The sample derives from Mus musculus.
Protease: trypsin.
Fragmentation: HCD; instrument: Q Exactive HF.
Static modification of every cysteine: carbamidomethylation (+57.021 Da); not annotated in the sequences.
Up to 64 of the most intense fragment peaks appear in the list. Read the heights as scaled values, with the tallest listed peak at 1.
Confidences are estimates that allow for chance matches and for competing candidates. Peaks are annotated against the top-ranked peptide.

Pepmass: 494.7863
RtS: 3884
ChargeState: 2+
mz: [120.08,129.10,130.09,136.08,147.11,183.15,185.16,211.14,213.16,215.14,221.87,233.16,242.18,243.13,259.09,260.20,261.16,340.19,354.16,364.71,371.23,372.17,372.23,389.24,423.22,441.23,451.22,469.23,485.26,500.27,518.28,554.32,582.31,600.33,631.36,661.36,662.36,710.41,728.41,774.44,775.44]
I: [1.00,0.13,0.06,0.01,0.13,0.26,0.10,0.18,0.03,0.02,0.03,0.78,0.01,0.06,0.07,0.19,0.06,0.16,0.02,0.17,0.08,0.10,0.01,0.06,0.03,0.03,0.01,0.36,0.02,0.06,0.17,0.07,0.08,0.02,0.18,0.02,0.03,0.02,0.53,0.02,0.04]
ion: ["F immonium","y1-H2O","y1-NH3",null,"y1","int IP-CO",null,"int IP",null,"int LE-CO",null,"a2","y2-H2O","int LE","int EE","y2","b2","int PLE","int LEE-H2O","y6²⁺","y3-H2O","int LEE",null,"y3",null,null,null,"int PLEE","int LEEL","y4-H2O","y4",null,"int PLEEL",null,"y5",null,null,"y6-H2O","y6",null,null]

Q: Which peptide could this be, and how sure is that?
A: FIPLEELK
Estimated confidence: very high

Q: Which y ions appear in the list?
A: y1, y2, y3, y4, y5 and y6.

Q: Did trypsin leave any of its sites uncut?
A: Missed sites: 0.

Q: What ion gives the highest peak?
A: Identity of m/z 120.08: F immonium - the immonium ion of phenylalanine.